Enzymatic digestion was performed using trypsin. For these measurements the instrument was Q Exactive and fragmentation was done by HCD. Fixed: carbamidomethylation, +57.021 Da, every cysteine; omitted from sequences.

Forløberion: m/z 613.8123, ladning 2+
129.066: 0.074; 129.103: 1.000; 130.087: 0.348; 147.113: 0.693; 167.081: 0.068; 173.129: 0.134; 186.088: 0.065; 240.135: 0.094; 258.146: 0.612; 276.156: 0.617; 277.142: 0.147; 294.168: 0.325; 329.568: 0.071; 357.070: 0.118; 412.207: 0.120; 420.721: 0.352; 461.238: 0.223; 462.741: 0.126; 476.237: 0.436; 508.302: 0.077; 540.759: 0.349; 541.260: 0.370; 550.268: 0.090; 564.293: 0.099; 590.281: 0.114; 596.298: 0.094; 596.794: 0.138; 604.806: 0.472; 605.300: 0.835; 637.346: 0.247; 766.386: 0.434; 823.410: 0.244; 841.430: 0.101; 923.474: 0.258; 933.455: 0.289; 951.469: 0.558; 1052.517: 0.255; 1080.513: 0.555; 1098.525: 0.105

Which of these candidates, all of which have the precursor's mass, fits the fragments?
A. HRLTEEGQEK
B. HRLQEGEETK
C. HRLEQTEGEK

HRLTEEGQEK, candidate A.

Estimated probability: 99%
Annotated peaks: 129.103 is y1-H2O; 605.300 is prec-NH3++; 147.113 is y1; 276.156 is y2; 258.146 is y2-H2O; 951.469 is b8; 1080.513 is b9; 604.806 is prec-H2O++; 476.237 is b8++; 766.386 is b6; 541.260 is b9++ M+1; 540.759 is b9++; 130.087 is y1-NH3; 294.168 is b2; 933.455 is y8; 923.474 is a8; 1052.517 is a9; 637.346 is b5; 823.410 is b7; 461.238 is y4; 277.142 is b2-NH3; 412.207 is b7++; 590.281 is y5; 508.302 is b4; 186.088 is int GQ